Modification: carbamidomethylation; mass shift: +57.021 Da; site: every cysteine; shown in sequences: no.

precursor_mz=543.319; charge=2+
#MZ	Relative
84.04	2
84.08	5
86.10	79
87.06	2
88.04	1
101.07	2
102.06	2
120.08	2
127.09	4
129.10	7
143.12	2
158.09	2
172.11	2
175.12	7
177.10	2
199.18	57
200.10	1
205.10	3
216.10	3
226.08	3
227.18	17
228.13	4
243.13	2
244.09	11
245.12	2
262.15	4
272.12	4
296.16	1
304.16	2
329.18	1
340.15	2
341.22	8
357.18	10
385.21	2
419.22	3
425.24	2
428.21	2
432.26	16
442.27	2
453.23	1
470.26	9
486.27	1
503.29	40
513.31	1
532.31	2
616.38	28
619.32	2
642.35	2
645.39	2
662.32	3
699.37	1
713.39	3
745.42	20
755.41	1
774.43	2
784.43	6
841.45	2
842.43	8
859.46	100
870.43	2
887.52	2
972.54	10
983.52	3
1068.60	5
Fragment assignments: 175.12 [y1], 262.15 [y2], 432.26 [y4], 503.29 [y5], 616.38 [y6], 745.42 [y7], 859.46 [y8], 972.54 [y9], 227.18 [b2], 341.22 [b3], 470.26 [b4], 158.09 [y1-NH3], 245.12 [y2-NH3], 486.27 [y5-NH3], 841.45 [y8-H2O], 842.43 [y8-NH3], 453.23 [b4-NH3], 199.18 [a2], 442.27 [a4], 216.10 [NE-CO internal], 226.08 [NE-H2O internal], 228.13 [IN internal], 243.13 [EI internal], 244.09 [NE internal], 329.18 [AGIS internal], 357.18 [INE internal], 428.21 [NEIA internal], 84.04 [imm E-H2O], 86.10 [imm L/I], 87.06 [imm N], 102.06 [imm E]
Peptide matches: {"IINEIAGISR": "99%"}
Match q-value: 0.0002 | From protein: GMP synthase [glutamine-hydrolyzing] (guaA, Q9HXM6) | Location: 500-509 | Stretches of unproven order: G7-I8

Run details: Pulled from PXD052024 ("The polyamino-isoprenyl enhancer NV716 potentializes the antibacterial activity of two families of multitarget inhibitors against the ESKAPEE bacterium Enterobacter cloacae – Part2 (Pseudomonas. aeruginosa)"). The biological material was derived from Pseudomonas aeruginosa BWHPSA046. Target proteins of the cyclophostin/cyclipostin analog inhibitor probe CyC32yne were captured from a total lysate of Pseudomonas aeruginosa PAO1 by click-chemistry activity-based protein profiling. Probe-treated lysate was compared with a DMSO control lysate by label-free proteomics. Experimental condition: strain: PAO1; material: total cell lysate; extract: streptavidin enrichment of desthiobiotin-clicked proteins. The digesting enzyme was trypsin. Note that the instrument was Q Exactive Plus. The software merged each recognised isotope cluster into one peak at charge 1.